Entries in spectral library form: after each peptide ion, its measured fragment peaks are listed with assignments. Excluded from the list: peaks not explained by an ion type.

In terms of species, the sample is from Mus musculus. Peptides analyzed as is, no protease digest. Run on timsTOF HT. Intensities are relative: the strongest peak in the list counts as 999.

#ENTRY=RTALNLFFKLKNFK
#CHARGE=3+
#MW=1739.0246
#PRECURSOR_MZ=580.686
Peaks
picco 389.257: 257 "y6^2"
picco 536.314: 317 "y4"
picco 536.325: 450 "y8^2"
picco 556.322: 999 "b5"
picco 574.677: 810 "precursor-H2O^3"
picco 649.406: 347 "y5"
picco 669.397: 920 "b6"
picco 714.924: 299 "b12-H2O^2"
picco 777.498: 357 "y6"
picco 792.466: 250 "y13^2"
picco 816.475: 625 "b7"
picco 924.569: 408 "y7"
Confidence in the match: secure, 99%